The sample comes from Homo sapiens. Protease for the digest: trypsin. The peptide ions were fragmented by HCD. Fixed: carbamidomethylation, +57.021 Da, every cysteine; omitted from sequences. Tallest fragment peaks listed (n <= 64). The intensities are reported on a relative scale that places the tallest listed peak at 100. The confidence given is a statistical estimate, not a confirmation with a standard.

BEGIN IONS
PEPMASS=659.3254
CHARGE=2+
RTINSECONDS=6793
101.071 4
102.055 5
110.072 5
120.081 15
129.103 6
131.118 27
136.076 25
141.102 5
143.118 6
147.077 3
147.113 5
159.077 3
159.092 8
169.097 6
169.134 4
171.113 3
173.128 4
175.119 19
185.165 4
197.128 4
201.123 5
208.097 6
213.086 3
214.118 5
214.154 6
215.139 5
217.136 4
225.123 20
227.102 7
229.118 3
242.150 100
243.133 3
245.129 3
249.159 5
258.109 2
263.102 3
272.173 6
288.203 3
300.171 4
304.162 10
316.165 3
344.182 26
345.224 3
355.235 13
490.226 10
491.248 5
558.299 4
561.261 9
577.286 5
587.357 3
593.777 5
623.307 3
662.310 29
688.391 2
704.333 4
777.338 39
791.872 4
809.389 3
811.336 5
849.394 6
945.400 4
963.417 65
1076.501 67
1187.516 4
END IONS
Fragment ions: 101.071 (imm. Q), 102.055 (imm. E), 159.092 (imm. W), 175.119 (y1), 214.154 (a2), 225.123 (b2-NH3), 242.150 (b2), 258.109 (AGQ[Deamidated] internal), 272.173 (LW-CO internal), 300.171 (LW internal), 304.162 (y2), 355.235 (b3), 490.226 (y4), 561.261 (y5), 593.777 (y10-H2O(2+)), 662.310 (y6), 777.338 (y7), 945.400 (y8-H2O), 963.417 (y8), 1076.501 (y9)
Possible identities: {"LQLWDTAGQ[Deamidated]ER": "long shot, 35%", "LQIWDTAGQ[Deamidated]ER": "long shot, 35%", "IQLWDTAGQ[Deamidated]ER": "long shot, 20%"}
I/L variants: identical fragment masses.
Neutral mass: 1316.636 Da